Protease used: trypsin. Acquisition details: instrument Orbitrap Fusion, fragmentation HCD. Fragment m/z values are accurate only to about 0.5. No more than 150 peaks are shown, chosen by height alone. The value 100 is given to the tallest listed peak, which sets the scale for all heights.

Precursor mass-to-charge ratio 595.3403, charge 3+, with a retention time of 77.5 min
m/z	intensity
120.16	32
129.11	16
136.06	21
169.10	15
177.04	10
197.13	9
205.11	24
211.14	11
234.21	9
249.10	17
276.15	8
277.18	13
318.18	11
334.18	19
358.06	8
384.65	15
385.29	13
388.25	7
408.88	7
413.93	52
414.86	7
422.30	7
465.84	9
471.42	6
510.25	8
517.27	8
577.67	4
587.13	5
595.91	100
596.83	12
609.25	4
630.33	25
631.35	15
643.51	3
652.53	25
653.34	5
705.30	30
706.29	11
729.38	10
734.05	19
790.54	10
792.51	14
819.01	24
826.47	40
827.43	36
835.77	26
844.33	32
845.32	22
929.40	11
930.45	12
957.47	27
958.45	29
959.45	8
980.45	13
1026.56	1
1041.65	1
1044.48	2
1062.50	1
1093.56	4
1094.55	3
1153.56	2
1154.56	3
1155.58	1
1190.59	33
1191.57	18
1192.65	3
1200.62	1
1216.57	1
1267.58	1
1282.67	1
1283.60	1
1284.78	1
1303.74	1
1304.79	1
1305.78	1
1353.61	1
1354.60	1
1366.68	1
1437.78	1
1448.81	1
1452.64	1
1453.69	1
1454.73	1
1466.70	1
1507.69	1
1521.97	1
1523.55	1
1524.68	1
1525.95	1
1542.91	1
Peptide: ISNIREMLPVLEAVAK picked at isotope +1 (fairly confident) or QELAKKEIDVISVPSK (doubtful)
Modifications: none
Molecular formula: C79H139N21O23S
Monoisotopic mass: 1782.0073 Da
Share of listed intensity explained: 31%
Fragment ions for the first candidate:
mz,ion
129.11,y1-H2O
388.25,y4
413.93,y8++
517.27,y5
577.67,b10++
630.33,y6
729.38,y7
734.05,b13++
819.01,b15++
826.47,y8
835.77,y15++
844.33,b7
845.32,b7 13C
957.47,b8
1153.56,b10